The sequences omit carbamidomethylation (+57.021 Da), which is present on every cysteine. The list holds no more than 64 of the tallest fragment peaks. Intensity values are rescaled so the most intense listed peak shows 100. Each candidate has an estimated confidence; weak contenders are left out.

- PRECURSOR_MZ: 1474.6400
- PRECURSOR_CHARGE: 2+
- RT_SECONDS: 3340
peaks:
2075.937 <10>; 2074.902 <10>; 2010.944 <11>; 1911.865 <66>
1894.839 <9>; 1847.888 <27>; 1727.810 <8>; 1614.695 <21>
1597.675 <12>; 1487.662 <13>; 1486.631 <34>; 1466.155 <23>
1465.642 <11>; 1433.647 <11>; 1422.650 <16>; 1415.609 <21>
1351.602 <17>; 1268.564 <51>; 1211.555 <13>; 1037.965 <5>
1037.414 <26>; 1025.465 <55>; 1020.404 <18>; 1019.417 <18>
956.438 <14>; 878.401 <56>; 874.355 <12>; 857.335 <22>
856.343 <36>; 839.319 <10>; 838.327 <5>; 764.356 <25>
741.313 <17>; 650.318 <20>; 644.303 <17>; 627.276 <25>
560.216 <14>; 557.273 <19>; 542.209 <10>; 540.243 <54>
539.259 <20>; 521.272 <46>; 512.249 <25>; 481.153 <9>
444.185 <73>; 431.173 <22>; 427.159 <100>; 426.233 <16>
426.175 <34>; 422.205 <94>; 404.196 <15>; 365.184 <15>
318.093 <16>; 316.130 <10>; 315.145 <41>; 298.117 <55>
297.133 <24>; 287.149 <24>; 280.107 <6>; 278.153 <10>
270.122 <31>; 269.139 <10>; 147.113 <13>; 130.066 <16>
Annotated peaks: {"y1": 147.11, "y2": 278.15, "a2": 287.15, "b2-H2O": 297.13, "b2-NH3": 298.12, "b2": 315.15, "internal WE": 316.13, "internal SDD": 318.09, "y3": 365.18, "y4-H2O": 404.20, "y4": 422.21, "b3-H2O": 426.18, "internal PSLQ": 426.23, "b3-NH3": 427.16, "internal ISDD": 431.17, "b3": 444.19, "internal SDDY": 481.15, "y5": 521.27, "b4-H2O": 539.26, "b4-NH3": 540.24, "b4": 557.27, "b5-NH3": 627.28, "b5": 644.30, "y6": 650.32, "b6-H2O": 741.31, "y7": 764.36, "b7-H2O": 856.34, "b7-NH3": 857.34, "b7": 874.36, "y8": 878.40, "y17 2+": 956.44, "b8-H2O": 1019.42, "b8-NH3": 1020.40, "y9": 1025.47, "b8": 1037.41, "y18 2+": 1037.97, "y10": 1211.56, "y11": 1268.56, "y12-CH4SO": 1351.60, "y12": 1415.61, "y13-CH4SO": 1422.65, "precursor-H2O 2+": 1465.64, "precursor-H2O 2+ 13C": 1466.16, "y13": 1486.63, "y14-NH3": 1597.68, "y14": 1614.70, "y17-NH3": 1894.84, "y17": 1911.87, "y18": 2074.90}
Top hit: QWEISDDYPSLQAM[Oxidation]GWFNNEVGSMK
Confidence in the match: confident
Alternative assignments: nothing close
Modifications: oxidation on M14 | Chemical formula: C130H186N32O43S2 | Calculated monoisotopic mass: 2947.2793 Da | Mass error: -4.7 ppm | Intensity explained: 87% | Protein: Beta-crystallin A3 (CRYBA1, P05813) | Species: Homo sapiens

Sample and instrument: The specimen is from Homo sapiens. The digesting enzyme was trypsin. Tandem mass spectra were obtained by HCD.